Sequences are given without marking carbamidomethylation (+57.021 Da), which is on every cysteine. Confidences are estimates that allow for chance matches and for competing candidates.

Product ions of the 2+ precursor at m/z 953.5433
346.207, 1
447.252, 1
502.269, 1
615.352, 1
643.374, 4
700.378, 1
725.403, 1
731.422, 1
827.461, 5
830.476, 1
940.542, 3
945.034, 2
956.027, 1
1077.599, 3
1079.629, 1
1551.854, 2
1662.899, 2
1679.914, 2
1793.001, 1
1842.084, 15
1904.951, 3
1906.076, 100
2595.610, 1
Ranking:
1. LLQM(ox)ITIHLPSPVTAQK (almost certain, 99%)
PTMs: oxidation on M4; Mass error: -1.9 ppm; Matched intensity: 84%; Backbone bonds with an ion: 11 of 16; From protein: Elongation factor 2 (Eef2, P58252); Precursor neutral mass: 1905.072 Da
Fragment annotation: y3+ = 346.207, y4+ = 447.252, b4+ = 502.269, b5+ = 615.352, y6+ = 643.374, y8+ = 827.461, y9+ = 940.542, parent-NH3++ = 945.034, y10+ = 1077.599, b9+ = 1079.629, y14+ = 1551.854, y15-NH3+ = 1662.899, y15+ = 1679.914, y16+ = 1793.001, parent+ = 1906.076

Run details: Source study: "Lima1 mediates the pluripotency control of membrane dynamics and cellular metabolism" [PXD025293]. Sample species: Mus musculus. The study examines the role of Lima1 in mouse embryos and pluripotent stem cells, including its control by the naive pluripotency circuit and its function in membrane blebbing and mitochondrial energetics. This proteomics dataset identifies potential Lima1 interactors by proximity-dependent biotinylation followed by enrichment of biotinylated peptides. Recorded for this sample: treatment: proximity-dependent biotinylation of Lima1 interactors; extract: anti-biotin antibody enrichment of biotinylated peptides. Enzyme used for proteolysis: trypsin. What were the spectra measured on? timsTOF Pro. Multiply charged fragments may be listed at their singly charged m/z, since the data were charge-deconvoluted.